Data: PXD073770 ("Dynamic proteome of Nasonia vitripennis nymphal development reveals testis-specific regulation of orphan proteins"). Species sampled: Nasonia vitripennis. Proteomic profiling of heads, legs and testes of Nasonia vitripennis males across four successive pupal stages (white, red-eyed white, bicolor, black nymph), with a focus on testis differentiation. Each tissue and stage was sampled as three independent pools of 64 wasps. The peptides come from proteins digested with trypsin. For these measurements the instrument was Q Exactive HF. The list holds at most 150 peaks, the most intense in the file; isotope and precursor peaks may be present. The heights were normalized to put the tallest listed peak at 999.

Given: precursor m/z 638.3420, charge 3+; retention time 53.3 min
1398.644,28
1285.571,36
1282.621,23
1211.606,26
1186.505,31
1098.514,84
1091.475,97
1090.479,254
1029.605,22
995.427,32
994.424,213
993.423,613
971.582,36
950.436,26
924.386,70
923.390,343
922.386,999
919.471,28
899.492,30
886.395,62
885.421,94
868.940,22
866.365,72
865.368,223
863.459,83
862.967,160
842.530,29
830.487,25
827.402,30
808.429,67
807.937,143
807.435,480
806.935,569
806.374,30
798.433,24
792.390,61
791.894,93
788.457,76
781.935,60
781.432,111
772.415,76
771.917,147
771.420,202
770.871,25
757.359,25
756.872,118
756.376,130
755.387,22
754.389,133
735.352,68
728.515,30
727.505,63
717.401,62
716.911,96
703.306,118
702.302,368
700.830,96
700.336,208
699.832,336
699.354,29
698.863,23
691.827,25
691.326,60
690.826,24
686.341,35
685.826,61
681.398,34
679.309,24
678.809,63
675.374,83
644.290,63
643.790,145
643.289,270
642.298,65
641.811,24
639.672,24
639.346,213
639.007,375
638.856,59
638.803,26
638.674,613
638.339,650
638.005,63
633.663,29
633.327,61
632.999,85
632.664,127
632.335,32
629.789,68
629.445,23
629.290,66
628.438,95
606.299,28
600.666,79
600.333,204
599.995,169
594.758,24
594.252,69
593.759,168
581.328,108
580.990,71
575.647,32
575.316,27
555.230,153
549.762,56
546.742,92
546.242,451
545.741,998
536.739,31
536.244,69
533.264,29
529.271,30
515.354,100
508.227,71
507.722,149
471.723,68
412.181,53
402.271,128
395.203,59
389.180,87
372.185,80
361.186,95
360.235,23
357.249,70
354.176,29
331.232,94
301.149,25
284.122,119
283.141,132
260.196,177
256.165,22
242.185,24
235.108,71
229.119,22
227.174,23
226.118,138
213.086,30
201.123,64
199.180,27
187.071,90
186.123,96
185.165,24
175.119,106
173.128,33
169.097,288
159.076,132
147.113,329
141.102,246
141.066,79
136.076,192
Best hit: DGKANNRADEDVIIAALK
Reliability: near certain
Other candidates: none found
PTMs: none
Chemical formula: C80H137N25O29
Backbone bonds with an ion: 15 of 17
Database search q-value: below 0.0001
Source protein: Apolipophorins (100120378, A0A7M7G5E8)
Position in protein: 456-473
Species: Nasonia vitripennis
Residues the ladder does not order: N5-R7
Peak labels: [(147.113, "y1"), (235.108, "b5-NH3 2+"), (242.185, "y2-H2O"), (256.165, "int(IAA)"), (260.196, "y2"), (283.141, "b3-H2O"), (284.122, "b3-NH3"), (301.149, "b3"), (331.232, "y3"), (354.176, "b4-H2O"), (372.185, "b4"), (402.271, "y4"), (471.723, "b9 2+"), (515.354, "y5"), (536.244, "b10 2+"), (580.990, "y16 3+"), (581.328, "y16 3+ 13C"), (593.759, "b11 2+"), (599.995, "y17 3+"), (600.333, "y17 3+ 13C"), (600.666, "y17 3+ 13C2"), (628.438, "y6"), (629.445, "y6 13C"), (632.335, "prec-H2O 3+"), (632.664, "prec-NH3 3+"), (632.999, "prec-NH3 3+ 13C"), (633.327, "prec-NH3 3+ 13C2"), (633.663, "prec-NH3 3+ 13C3"), (638.339, "prec 3+"), (638.674, "prec 3+ 13C"), (639.007, "prec 3+ 13C2"), (639.346, "prec 3+ 13C3"), (643.289, "b12 2+"), (643.790, "b12 2+ 13C"), (644.290, "b12 2+ 13C2"), (690.826, "b13-H2O 2+"), (691.326, "b13-NH3 2+"), (691.827, "b13-NH3 2+ 13C"), (699.832, "b13 2+"), (700.336, "b13 2+ 13C"), (727.505, "y7"), (728.515, "y7 13C"), (756.376, "b7"), (771.420, "y14 2+"), (771.917, "y14 2+ 13C"), (772.415, "y14 2+ 13C2"), (791.894, "b15 2+"), (792.390, "b15 2+ 13C"), (806.935, "y15 2+"), (807.435, "y15 2+ 13C"), (807.937, "y15 2+ 13C2"), (827.402, "b8"), (842.530, "y8"), (899.492, "y17 2+"), (971.582, "y9"), (1186.505, "b11"), (1285.571, "b12"), (1398.644, "b13")]
Probable second peptide in the scan: ADPAGYFC[Carbamidomethyl]GYR, charge 2, m/z 638.77; its peaks: y1 175.119, b2 187.071, y3 395.203, b5 412.181, y4 555.230, y5 702.302, y6 865.368, y7 922.386, y8 993.423, y9 1090.479